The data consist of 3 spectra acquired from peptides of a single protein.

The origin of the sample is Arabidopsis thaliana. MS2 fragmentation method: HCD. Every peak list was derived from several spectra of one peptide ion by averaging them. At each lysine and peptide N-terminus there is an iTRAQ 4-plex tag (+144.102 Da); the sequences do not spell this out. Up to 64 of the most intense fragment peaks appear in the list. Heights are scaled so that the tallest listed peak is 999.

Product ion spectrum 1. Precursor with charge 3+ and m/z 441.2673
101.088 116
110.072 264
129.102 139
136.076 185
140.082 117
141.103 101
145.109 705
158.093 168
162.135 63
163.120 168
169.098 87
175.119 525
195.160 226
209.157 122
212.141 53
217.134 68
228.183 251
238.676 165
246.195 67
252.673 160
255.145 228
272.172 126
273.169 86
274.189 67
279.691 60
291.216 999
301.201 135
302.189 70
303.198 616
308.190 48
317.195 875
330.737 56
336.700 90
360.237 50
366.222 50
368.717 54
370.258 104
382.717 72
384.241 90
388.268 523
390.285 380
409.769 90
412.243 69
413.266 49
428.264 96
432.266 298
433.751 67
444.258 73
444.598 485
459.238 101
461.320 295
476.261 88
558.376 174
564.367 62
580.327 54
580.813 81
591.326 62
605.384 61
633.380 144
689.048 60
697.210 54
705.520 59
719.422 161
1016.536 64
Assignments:
291.216 → y1 +K
390.285 → y2 +V
461.320 → y3 +A
558.376 → y4 +P
279.691 → y4++
209.157 → b1++ +K
252.673 → b2++ +S
633.380 → b3 +E
317.195 → b3++
382.717 → b4++ +M
274.189 → y1-NH3
336.700 → y5-NH3++
308.190 → b3-H2O++
605.384 → a3
145.109 → tag ion
Top candidate: KSEMPAVK, probability 99%

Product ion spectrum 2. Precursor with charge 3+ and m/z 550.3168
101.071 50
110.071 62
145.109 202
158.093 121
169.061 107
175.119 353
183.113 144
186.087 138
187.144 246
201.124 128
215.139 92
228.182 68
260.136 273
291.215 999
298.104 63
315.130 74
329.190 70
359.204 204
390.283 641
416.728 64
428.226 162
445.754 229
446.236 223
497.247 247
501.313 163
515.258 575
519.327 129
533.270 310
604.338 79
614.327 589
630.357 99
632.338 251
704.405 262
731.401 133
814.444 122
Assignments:
291.215 → y1 +K
390.283 → y2 +V
519.327 → y3 +E
704.405 → y5 +GQ
260.136 → b1 +D
359.204 → b2 +V
446.236 → b3 +S
533.270 → b4 +S
632.338 → b5 +V
731.401 → b6 +V
501.313 → y3-H2O
630.357 → y4-NH3
428.226 → b3-H2O
515.258 → b4-H2O
614.327 → b5-H2O
814.444 → b7-H2O
604.338 → a5
158.093 → internal-GQ-CO
183.113 → internal-VT-H2O
186.087 → internal-GQ
187.144 → internal-TI-CO
201.124 → internal-VT
215.139 → internal-TI
315.130 → internal-GQE
101.071 → imm(Q)
145.109 → tag ion
Top candidate: DVSSVVTIGQEVK, probability 99%

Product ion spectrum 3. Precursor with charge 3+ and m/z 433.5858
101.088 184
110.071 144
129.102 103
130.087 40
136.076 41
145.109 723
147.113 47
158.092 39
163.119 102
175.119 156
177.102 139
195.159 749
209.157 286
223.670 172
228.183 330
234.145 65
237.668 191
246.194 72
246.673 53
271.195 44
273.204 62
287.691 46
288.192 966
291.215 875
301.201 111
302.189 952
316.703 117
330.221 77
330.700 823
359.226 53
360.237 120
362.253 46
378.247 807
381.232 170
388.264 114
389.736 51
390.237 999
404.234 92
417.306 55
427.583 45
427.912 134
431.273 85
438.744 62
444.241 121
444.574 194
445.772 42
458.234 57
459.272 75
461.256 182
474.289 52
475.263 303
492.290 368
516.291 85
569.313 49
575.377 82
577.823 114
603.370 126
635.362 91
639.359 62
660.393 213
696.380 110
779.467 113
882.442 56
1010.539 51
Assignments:
291.215 → y1 +K
378.247 → y2 +S
492.290 → y3 +N
639.359 → y4 +F
696.380 → y5 +G
882.442 → y7 +GE
417.306 → b1 +K
209.157 → b1++
237.668 → b2++ +G
603.370 → b3 +E
302.189 → b3++
660.393 → b4 +G
330.700 → b4++
404.234 → b5++ +F
461.256 → b6++ +N
273.204 → y1-H2O
360.237 → y2-H2O
475.263 → y3-NH3
575.377 → a3
427.583 → precursor-H2O+++
427.912 → precursor-NH3+++
145.109 → tag ion
Top candidate: KGEGFNSK, probability 99%

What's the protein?
Polyprotein of EF-Ts, chloroplastic (PETs, Q9SZD6).

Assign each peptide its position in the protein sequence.
KSEMPAVK (122-129), DVSSVVTIGQEVK (175-187), KGEGFNSK (237-244).

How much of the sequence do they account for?
The covered part amounts to 29 of 953 residues (3%).